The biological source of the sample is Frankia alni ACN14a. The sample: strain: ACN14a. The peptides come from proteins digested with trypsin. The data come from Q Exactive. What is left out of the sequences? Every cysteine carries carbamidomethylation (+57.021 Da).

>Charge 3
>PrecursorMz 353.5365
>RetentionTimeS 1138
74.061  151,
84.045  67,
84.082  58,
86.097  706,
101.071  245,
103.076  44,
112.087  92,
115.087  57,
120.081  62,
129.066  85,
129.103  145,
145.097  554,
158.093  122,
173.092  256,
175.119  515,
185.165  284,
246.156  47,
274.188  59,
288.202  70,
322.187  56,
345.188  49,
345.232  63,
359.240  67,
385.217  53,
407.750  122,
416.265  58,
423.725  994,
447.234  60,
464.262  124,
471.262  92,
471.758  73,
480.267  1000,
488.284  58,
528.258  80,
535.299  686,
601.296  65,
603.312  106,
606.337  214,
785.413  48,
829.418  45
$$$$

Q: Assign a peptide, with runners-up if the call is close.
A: VLSRDELAR - 99%

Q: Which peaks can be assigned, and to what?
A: 84.045 [immonium E-H2O]; 86.097 [immonium L/I]; 112.087 [immonium R-NH3]; 158.093 [y1-NH3]; 175.119 [y1]; 185.165 [a2]; 246.156 [y2]; 359.240 [y3]; 423.725 [y7^2]; 471.758 [y8-NH3^2]; 480.267 [y8^2]; 488.284 [y4]; 603.312 [y5]; 829.418 [y7-NH3]

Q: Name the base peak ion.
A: The peak at m/z 480.267 comes from y8^2, that is, the last 8 residues (LSRDELAR), charge 2+.